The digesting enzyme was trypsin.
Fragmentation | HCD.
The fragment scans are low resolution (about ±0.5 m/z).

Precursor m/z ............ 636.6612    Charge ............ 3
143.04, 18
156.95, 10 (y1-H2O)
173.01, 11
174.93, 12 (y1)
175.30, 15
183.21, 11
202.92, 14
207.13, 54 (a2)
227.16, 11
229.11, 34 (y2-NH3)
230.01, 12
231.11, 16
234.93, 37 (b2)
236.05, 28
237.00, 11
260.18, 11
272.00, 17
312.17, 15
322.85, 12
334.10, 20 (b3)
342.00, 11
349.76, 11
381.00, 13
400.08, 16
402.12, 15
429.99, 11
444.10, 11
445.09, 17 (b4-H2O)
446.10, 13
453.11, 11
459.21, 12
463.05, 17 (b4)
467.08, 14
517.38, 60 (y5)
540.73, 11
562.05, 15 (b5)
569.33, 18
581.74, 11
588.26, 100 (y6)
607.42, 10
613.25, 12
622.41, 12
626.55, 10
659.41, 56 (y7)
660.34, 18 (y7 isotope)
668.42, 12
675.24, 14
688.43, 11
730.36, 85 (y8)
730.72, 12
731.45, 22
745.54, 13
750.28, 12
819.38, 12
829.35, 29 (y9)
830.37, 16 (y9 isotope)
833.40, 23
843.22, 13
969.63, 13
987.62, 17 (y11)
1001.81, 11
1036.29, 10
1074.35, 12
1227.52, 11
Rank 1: SFVEVTEEGTVAAAATVAR
Confidence: high
Modified residues: none
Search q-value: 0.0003
Measured neutral mass: 1906.962 Da
Order taken from the database: S1-F2, T6-E8, G9-T10, A15-A18